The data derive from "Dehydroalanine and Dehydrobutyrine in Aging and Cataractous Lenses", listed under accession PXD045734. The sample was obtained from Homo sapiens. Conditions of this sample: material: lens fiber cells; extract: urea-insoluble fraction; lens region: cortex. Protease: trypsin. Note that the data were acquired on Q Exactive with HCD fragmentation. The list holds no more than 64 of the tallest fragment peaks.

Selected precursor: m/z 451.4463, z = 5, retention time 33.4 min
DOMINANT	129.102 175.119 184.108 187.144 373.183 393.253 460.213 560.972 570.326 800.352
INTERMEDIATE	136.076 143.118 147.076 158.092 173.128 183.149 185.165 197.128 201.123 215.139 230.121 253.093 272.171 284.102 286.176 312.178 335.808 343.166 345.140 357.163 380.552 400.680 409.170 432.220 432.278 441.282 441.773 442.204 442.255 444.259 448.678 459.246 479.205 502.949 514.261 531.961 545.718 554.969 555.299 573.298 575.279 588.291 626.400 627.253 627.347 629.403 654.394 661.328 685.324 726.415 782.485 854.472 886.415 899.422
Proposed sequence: RTDSLSSLRPIKVDSQEH[Carbamidomethyl]K (55%); or RTDSLSSLRPIKVDSQE[Carbamidomethyl]HK (15%)
Positional isomers that this scan does not fully resolve.
Neutral mass: 2252.195 Da
Peak annotations, taking the likeliest candidate: 685.324 [y(5)], 343.166 [y(5)++], 800.352 [y(6)], 400.680 [y(6)++], 899.422 [y(7)], 514.261 [y(8)++], 502.949 [y(12)+++], 531.961 [y(13)+++], 560.972 [y(14)+++], 373.183 [b(3)], 460.213 [b(4)], 573.298 [b(5)], 129.102 [y(1)-H2O], 442.204 [b(4)-H2O], 432.220 [a(4)], 345.140 [internal SQE], 444.259 [internal SSLR]